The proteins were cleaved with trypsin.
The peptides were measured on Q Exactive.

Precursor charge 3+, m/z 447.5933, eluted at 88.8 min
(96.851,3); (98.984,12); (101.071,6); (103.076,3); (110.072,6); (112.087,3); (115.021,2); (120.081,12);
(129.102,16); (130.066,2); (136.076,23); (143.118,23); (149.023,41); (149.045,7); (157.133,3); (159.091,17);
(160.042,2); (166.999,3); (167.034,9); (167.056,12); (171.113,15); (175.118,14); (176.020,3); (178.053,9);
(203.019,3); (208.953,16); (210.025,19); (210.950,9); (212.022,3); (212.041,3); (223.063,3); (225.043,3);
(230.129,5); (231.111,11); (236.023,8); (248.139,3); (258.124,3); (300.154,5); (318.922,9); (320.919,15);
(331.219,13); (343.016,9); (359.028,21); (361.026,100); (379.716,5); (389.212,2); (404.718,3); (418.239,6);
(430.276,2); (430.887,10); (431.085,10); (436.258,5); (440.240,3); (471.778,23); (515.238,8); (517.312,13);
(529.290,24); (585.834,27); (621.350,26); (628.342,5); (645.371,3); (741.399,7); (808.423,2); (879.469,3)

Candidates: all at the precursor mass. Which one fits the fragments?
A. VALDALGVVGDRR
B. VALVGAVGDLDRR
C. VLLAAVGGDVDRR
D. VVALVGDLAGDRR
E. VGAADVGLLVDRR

Candidate A: VALDALGVVGDRR. Counting the matched b and y ions gives 9 for A, 6 for B, 3 for C, 3 for D and 3 for E.

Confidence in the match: almost certain, 99%
Ions assigned: 585.834 is y11(2+) | 621.350 is y12(2+) | 529.290 is y10(2+) | 471.778 is y9(2+) | 143.118 is a2 | 171.113 is b2 | 175.118 is y1 | 331.219 is y2 | 741.399 is y7-NH3 | 379.716 is y7(2+) | 436.258 is y8(2+) | 300.154 is internal ALD | 112.087 is imm(R-NH3)
Likely co-fragmented peptide: QFWAYQVDRK, charge 3, m/z 447.56; its peaks: 418.239 is y3 | 517.312 is y4 | 645.371 is y5 | 879.469 is y7